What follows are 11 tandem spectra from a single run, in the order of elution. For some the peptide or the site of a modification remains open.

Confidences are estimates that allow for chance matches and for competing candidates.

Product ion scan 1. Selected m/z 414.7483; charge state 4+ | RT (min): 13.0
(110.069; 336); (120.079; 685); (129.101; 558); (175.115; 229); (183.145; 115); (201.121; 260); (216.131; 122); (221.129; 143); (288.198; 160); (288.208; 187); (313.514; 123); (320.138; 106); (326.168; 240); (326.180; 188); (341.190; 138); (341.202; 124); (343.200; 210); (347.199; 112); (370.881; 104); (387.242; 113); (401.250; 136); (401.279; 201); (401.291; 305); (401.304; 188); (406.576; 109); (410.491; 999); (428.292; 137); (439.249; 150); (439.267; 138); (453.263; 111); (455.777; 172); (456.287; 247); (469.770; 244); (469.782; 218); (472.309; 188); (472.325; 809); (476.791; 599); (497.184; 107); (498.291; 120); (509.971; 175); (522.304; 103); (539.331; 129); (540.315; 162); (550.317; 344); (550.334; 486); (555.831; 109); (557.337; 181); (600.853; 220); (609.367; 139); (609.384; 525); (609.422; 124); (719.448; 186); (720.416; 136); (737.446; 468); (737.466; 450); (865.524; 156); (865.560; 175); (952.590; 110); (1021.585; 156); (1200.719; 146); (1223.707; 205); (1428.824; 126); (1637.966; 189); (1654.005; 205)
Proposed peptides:
1) RWLKDSSLLTLPNI, 60%
Matched peaks:
mz,ion
410.491,prec-NH3++++
550.317,b9++
456.287,b3+
326.168,b2-NH3+
600.853,b10++
343.200,b2+
326.180,y3-NH3+
557.337,y5+
540.315,y5-NH3+
439.249,b3-NH3+
1200.719,b10+
439.267,y4-NH3+
341.190,b5-H2O++
428.292,a3+
401.250,internal-SSLL
539.331,y5-H2O+

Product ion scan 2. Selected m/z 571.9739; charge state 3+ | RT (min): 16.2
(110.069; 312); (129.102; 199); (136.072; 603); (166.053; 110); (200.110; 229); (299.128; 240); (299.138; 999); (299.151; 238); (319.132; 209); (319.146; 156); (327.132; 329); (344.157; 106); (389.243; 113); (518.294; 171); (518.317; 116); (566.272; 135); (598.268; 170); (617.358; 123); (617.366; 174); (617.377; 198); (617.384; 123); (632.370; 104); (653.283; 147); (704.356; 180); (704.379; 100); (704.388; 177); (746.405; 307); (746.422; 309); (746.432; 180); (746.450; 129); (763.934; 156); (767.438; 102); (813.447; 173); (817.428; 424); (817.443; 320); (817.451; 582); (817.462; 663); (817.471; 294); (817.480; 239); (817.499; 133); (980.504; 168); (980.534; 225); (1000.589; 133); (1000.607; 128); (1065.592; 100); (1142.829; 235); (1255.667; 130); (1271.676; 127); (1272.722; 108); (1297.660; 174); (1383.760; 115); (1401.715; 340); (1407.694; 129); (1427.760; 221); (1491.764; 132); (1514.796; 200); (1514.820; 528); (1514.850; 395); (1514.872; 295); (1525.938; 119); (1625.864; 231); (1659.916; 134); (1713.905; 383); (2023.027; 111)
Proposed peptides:
1) AQIENSAAVQKAIAHY, 90%
Matched peaks:
mz,ion
1514.850,b15-H2O+
1713.905,prec+
1401.715,y13+
110.069,imm H
1625.864,y15-NH3+
200.110,b2+
1514.796,y14+
813.447,y7-NH3+
319.146,y2+
566.272,prec-NH3+++
1000.589,y9+
1255.667,y12-NH3+
1383.760,y13-H2O+
1272.722,y12+

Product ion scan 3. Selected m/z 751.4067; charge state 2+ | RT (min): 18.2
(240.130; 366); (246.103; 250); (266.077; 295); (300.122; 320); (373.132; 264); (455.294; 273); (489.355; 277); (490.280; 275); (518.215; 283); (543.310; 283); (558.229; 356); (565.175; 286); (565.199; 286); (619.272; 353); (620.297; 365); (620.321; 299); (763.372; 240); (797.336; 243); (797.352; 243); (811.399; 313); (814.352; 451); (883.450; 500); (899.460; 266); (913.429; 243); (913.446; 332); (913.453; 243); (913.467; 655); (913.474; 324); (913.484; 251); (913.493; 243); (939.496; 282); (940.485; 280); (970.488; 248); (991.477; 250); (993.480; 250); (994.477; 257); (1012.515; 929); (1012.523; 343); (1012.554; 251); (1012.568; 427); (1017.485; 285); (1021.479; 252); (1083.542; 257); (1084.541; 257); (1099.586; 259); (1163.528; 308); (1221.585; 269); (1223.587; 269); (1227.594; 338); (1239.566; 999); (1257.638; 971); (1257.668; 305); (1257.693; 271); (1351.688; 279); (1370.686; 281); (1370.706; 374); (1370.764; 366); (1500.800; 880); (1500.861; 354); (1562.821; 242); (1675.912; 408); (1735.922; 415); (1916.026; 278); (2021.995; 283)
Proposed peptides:
1) NGQEEKAGVVSTGLI, 99%
Matched peaks:
mz,ion
1239.566,b13-H2O+
1257.638,b13+
1012.515,b10+
814.352,b8+
1370.706,y14-NH3+
620.297,b13-H2O++
558.229,b5+
300.122,b3+
1370.686,b14+
490.280,y5+
994.477,b10-H2O+
246.103,internal-STG
797.336,b8-NH3+
913.429,b9+

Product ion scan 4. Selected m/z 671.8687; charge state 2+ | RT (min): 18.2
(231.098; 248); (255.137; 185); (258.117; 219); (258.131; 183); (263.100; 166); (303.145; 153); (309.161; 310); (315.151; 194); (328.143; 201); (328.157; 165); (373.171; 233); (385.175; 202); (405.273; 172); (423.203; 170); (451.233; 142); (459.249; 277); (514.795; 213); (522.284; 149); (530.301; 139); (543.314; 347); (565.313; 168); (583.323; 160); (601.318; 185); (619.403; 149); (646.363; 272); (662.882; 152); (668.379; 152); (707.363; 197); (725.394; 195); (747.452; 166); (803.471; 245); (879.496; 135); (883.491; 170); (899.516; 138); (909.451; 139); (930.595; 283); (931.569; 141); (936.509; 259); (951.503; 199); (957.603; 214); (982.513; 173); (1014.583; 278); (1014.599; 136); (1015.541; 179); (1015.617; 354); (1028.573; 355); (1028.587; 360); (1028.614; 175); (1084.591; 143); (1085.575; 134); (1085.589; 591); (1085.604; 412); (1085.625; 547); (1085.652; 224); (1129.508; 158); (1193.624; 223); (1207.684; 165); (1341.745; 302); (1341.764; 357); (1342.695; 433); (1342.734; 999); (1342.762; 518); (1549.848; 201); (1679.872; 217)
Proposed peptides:
1) AWGPGAAKSGVGTAL, 90%
Protein: Transferrin receptor protein 1 (TFRC, P02786)
Matched peaks:
mz,ion
1342.734,prec+
1085.589,y13+
1028.573,y12+
543.314,y13++
803.471,y9+
1193.624,b14-H2O+
258.117,b2+
514.795,y12++
315.151,b3+
982.513,b11+
662.882,prec-H2O++

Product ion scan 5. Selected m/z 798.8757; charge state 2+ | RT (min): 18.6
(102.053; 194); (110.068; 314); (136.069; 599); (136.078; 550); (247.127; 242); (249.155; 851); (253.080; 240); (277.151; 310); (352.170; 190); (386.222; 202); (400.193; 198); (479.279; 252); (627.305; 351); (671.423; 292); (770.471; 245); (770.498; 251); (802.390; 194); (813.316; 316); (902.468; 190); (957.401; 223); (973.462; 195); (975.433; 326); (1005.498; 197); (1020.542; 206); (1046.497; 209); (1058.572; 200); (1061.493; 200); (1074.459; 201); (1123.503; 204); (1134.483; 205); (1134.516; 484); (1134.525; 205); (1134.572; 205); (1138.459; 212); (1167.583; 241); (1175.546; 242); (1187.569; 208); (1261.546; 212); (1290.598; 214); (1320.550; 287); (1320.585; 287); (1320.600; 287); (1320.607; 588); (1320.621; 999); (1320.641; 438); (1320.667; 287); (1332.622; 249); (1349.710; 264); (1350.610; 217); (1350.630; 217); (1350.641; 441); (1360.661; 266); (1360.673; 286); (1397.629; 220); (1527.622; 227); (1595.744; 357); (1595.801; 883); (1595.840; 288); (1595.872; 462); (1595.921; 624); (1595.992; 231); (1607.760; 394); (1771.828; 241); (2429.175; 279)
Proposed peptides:
1) IYGEEGSFSHGSVID, 90%
Protein: Disintegrin and metalloproteinase domain-containing protein 10 (ADAM10, O14672)
Matched peaks:
mz,ion
249.155,a2+
136.078,imm Y
1134.516,y11+
627.305,y6+
277.151,b2+
1320.585,y13+
1332.622,b13-H2O+
247.127,y2+
1350.610,b13+
1005.498,y10+
102.053,imm E

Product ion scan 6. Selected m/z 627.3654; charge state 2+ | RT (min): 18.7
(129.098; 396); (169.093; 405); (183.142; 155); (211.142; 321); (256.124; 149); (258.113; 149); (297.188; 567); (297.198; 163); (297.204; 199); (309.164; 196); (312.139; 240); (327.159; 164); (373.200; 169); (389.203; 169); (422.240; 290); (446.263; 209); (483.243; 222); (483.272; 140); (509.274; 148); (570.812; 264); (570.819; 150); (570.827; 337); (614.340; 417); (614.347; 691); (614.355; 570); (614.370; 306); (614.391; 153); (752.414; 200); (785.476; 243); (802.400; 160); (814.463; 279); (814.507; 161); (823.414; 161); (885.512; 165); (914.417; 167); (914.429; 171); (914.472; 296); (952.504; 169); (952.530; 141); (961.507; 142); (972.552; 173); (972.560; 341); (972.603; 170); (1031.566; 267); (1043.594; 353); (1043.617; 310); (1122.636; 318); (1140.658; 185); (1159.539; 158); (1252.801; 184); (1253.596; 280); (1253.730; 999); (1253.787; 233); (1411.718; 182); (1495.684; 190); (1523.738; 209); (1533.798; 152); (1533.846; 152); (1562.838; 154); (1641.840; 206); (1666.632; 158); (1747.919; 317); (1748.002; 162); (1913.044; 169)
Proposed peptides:
1) LPASASLPAKADL, 99%
Protein: Amino acid transporter heavy chain SLC3A2 (SLC3A2, P08195)
Matched peaks:
mz,ion
1253.730,prec+
614.347,y6+
1043.594,y11+
211.142,b2+
1122.636,b12+
422.240,b5-H2O+
814.463,y8+
446.263,y4+
1140.658,y12+
972.552,y10+
885.512,y9+
297.198,internal-PAK
183.142,a2+
570.819,y12++
509.274,b6-H2O+

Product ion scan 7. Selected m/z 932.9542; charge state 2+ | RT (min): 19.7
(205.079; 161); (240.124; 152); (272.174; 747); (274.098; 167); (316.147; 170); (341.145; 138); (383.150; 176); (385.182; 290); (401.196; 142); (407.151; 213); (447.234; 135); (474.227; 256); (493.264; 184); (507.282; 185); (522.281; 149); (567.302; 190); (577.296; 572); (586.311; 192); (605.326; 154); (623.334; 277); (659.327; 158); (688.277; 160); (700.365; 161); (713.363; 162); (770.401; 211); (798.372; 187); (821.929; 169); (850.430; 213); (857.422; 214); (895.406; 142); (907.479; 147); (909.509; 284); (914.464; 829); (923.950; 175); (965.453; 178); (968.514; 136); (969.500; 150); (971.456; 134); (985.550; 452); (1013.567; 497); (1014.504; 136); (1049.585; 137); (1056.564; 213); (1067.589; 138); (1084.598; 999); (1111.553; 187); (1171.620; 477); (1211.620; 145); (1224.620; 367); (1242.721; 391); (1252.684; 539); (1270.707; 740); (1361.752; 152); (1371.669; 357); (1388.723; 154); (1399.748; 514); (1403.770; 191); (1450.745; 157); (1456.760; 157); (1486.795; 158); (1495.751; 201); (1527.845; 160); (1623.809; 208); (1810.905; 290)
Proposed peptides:
1) DLRHTFSGVASVESSSGE, 99%
Protein: Alpha-2-HS-glycoprotein (AHSG, P12763)
Matched peaks:
mz,ion
1084.598,b10+
914.464,b8+
1270.707,b12+
577.296,b11-H2O++
1252.684,b12-H2O+
1399.748,b13+
1013.567,b9+
1171.620,b11+
985.550,a9+
623.334,b5+
857.422,b7+
850.430,b17-H2O++
1056.564,a10+
770.401,b6+
586.311,b11++
507.282,b9++
923.950,prec-H2O++
821.929,b16-H2O++
274.098,y3-H2O+
205.079,y2+
700.365,b13++
1486.795,b14+
605.326,b5-H2O+
522.281,b4+

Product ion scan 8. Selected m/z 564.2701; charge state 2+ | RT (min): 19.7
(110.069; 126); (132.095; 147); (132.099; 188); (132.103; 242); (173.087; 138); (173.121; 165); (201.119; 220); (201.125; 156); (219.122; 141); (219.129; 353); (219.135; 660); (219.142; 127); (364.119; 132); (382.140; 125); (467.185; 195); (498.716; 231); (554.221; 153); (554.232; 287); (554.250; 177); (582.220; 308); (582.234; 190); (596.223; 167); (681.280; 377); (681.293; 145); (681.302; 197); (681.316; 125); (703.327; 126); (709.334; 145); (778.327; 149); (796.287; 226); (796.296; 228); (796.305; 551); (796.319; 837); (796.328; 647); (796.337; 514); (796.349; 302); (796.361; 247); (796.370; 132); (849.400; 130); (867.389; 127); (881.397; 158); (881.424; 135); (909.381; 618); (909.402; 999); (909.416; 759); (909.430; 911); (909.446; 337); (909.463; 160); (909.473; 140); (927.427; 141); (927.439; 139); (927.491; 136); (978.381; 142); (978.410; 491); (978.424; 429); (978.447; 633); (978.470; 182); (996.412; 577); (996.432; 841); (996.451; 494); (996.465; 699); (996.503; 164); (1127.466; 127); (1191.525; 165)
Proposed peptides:
1) AEEDHVDLSL, 99%
Protein: Cyclin-dependent kinase inhibitor 1 (CDKN1A, P38936)
Matched peaks:
mz,ion
909.402,b8+
909.430,y8-H2O+
996.432,b9+
219.135,y2+
796.305,b7+
978.410,b9-H2O+
681.280,b6+
582.220,b5+
132.103,y1+
498.716,b9++
467.185,internal-DHVD
881.397,a8+
201.125,y2-H2O+
554.221,a5+
927.439,y8+
110.069,imm H
382.140,internal-EDH

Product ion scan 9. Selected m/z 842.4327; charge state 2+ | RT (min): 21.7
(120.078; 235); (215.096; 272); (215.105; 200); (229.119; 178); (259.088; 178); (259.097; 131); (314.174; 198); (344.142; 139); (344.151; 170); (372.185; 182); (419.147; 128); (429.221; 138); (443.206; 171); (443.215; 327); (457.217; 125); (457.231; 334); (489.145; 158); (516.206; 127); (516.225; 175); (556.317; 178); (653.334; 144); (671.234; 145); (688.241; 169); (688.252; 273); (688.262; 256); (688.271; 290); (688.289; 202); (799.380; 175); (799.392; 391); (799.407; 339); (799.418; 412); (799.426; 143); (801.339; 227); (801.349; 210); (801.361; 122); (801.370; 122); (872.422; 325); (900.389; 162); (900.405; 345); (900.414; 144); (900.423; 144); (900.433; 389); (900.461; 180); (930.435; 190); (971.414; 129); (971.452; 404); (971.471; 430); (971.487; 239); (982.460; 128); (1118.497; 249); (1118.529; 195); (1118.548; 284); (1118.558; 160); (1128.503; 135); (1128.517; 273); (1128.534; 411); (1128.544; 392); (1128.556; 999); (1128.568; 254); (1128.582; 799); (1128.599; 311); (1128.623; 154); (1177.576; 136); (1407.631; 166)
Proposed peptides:
1) VDVELPTMPKDSPQQ, 99%
Protein: Interferon alpha/beta receptor 2 (IFNAR2, P48551)
Matched peaks:
mz,ion
1128.534,y10+
799.392,y7+
443.215,b4+
215.105,b2+
314.174,b3+
930.435,y8+
372.185,y3+
556.317,b5+
516.225,y9++
653.334,b6+
982.460,b9+
457.217,y8-NH3++
Likely co-fragmented peptide: RDEDGDLVAFSSDEE, charge 2, m/z 842.36; its peaks: b4+ 516.206, b6+ 688.252, b7+ 801.339, b8+ 900.405, b9+ 971.452, b10+ 1118.497

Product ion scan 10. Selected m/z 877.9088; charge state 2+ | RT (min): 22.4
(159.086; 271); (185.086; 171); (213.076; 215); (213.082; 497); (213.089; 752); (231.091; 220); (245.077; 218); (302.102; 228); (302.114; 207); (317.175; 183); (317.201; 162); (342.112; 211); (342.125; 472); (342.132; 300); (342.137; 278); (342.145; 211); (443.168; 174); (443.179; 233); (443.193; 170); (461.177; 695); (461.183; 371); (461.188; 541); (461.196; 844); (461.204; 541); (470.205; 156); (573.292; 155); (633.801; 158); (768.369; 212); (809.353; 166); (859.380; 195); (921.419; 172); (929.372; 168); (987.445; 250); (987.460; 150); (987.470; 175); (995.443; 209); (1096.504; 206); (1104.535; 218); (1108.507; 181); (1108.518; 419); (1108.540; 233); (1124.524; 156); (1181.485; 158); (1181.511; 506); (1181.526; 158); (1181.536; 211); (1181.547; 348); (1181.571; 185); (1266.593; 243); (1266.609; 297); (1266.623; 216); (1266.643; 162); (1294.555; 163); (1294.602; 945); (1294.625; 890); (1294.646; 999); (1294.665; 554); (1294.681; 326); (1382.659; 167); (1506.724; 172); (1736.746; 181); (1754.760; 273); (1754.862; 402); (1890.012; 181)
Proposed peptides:
1) SVWDYAHQHGIPDET, 99%
Protein: Cathepsin Z (CTSZ, Q9UBR2)
Matched peaks:
mz,ion
1294.602,b11+
461.188,y4+
1181.511,b10+
342.132,internal-PDE
987.445,b8+
443.179,y4-H2O+
231.091,y2-H2O+
1104.535,y10+
1266.623,a11+
768.369,y7+
1096.504,a9+
859.380,b7+
1506.724,b13+
1382.659,y12+
809.353,b14-H2O++
470.205,b4-H2O+
1124.524,b9+

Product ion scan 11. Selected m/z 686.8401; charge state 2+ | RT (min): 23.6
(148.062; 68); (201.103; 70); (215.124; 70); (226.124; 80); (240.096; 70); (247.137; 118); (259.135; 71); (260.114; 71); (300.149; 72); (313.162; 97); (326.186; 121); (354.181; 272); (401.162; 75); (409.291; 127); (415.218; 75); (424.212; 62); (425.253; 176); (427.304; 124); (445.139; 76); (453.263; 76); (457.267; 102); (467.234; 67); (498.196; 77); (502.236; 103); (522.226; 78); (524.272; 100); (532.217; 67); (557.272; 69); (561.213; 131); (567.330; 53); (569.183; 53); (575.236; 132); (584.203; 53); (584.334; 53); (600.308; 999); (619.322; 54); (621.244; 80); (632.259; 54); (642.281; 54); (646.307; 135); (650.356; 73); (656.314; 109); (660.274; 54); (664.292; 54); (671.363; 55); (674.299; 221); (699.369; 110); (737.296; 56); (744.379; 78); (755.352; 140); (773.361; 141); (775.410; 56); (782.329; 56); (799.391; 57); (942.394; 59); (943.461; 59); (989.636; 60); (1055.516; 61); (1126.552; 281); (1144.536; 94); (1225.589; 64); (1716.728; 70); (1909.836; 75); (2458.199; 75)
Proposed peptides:
1) AIDDGCVVPGAGAVE, 90%
Protein: T-complex protein 1 subunit zeta (CCT6A, P40227)
Matched peaks:
mz,ion
600.308,y7+
1126.552,b13+
354.181,internal-PGAGA
674.299,b7+
773.361,b8+
755.352,b8-H2O+
575.236,b6+
247.137,y2+
699.369,y8+
226.124,internal-PGA
300.149,b3+
260.114,internal-GCV
148.062,y1+
1225.589,b14+
1055.516,b12+

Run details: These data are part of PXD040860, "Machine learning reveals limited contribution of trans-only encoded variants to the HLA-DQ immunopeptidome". In terms of species, the sample is from Homo sapiens. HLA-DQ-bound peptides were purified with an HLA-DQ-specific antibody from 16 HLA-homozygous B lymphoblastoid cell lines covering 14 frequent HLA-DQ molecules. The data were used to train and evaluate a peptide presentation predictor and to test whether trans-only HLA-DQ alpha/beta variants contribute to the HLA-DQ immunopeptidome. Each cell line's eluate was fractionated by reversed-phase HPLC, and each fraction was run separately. Experimental condition: run type: fraction series; strain: IHW09075; material: HLA-homozygous B lymphoblastoid cells; medium: RPMI with 15% fetal bovine serum and sodium pyruvate; extract: HLA-DQ-bound peptides (SPVL3 antibody affinity eluate); fraction: RP-HPLC fraction 20. The workflow contained no protease digestion step. Acquisition was done on TripleTOF 5600.